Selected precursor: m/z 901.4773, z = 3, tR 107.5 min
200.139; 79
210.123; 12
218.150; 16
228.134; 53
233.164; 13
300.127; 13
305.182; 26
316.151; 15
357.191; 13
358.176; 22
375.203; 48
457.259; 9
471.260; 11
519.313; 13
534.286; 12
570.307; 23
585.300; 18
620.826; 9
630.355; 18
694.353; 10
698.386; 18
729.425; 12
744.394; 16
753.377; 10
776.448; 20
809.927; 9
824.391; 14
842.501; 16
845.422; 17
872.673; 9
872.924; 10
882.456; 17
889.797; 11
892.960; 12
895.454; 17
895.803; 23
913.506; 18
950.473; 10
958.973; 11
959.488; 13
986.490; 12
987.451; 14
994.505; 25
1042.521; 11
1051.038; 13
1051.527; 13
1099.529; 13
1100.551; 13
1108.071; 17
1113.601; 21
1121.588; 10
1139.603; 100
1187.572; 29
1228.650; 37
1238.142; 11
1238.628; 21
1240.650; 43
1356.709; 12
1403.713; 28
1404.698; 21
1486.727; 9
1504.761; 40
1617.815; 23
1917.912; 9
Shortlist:
1) QVFLNLANNALTYTPEHGTVTISAK (0.99)
Theoretical neutral mass: 2701.4075 Da | Source protein: histidine kinase (BATR1942_12335, A0ABM5LZR2) | Organism: Bacillus atrophaeus | Residues the ladder does not order: Q1-V2, A7-L11, P15-E16, G18-V20, T21-I22, A24-K25
Peaks accounted for:
| m/z | ion |
|---|---|
| 200.139 | a(2)+ |
| 210.123 | b(2)-H2O+ |
| 218.150 | y(2)+ |
| 228.134 | b(2)+ |
| 300.127 | int(ANN) |
| 305.182 | y(3)+ |
| 357.191 | b(3)-H2O+ |
| 358.176 | b(3)-NH3+ |
| 375.203 | b(3)+ |
| 457.259 | y(9)++ |
| 471.260 | b(4)-NH3+ |
| 519.313 | y(5)+ |
| 570.307 | y(11)++ |
| 585.300 | b(5)-NH3+ |
| 620.826 | y(12)++ |
| 698.386 | b(6)-NH3+ |
| 776.448 | y(8)+ |
| 892.960 | y(17)-H2O++ |
| 895.803 | precursor-NH3+++ |
| 913.506 | y(9)+ |
| 950.473 | y(18)-NH3++ |
| 994.505 | y(19)++ |
| 1051.038 | y(20)++ |
| 1108.071 | y(21)++ |
| 1121.588 | y(11)-H2O+ |
| 1139.603 | y(11)+ |
| 1238.142 | y(23)++ |
| 1240.650 | y(12)+ |
| 1403.713 | y(13)+ |
| 1504.761 | y(14)+ |

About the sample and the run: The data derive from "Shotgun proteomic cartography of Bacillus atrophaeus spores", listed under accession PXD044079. This sample is of Bacillus atrophaeus ATCC 9372 origin. Recorded for this sample: strain: ATCC 9372; material: spores; extract: SDS-PAGE single band, trypsin digest. Proteins were cut into peptides with trypsin. Spectra were acquired on Q Exactive HF.